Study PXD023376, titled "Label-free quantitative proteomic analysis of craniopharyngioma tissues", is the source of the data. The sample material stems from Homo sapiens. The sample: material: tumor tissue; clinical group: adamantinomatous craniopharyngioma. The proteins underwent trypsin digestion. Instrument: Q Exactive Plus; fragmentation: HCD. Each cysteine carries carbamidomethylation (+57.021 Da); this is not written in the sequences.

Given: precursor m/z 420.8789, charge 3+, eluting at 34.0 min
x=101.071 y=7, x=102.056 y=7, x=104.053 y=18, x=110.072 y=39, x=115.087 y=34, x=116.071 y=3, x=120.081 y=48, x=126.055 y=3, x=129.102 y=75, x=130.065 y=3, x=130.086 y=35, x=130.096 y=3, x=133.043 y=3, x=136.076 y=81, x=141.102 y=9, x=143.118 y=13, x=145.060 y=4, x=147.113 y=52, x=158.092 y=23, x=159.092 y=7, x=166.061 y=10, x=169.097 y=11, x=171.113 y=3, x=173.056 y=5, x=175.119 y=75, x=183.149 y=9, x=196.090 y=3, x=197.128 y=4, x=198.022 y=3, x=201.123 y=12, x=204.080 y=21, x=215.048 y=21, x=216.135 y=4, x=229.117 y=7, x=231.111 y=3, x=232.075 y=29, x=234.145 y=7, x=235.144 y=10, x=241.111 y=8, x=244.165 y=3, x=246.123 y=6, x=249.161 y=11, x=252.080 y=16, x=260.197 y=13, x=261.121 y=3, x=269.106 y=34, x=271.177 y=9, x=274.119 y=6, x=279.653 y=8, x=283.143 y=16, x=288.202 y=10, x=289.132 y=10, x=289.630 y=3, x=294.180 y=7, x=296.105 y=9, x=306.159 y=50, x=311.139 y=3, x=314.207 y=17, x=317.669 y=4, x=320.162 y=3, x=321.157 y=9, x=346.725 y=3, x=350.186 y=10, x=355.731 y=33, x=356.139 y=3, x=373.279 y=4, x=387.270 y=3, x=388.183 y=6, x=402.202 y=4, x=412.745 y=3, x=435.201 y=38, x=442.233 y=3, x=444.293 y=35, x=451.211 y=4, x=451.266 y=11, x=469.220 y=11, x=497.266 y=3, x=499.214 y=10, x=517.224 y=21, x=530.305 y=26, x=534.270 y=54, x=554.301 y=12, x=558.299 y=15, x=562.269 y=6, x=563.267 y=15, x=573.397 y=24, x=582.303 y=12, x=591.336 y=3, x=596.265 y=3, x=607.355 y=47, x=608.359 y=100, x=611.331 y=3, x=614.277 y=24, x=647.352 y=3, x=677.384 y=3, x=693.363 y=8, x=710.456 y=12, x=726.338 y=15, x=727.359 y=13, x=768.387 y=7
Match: DGSKEPIVEMR
How sure: 99%
Chemical formula: C52H89N15O19S | Calculated mass: 1259.6180 Da | Precursor error: -2.5 ppm | Share of listed intensity explained: 23% | Backbone bonds with an ion: 8 of 10 | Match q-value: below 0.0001 | Source protein: Neural cell adhesion molecule 2 (NCAM2, O15394) | Protein's organism: Homo sapiens | Stretches of unproven order: D1-G2, S3-K4
Explained peaks: 175.119 y1, 306.159 y2, 435.201 y3, 534.270 y4, 647.352 y5, 173.056 b2, 388.183 b4, 517.224 b5, 614.277 b6, 727.359 b7, 158.092 y1-NH3, 289.132 y2-NH3, 499.214 b5-H2O, 596.265 b6-H2O, 145.060 a2, 442.233 int. SKEP, 102.056 imm. E, 104.053 imm. M
Likely co-fragmented peptide: MHSLLIK (2+), giving 147.113 y1, 260.197 y2, 269.106 b2, 356.139 b3, 373.279 y3, 469.220 b4, 573.397 y5, 582.303 b5, 710.456 y6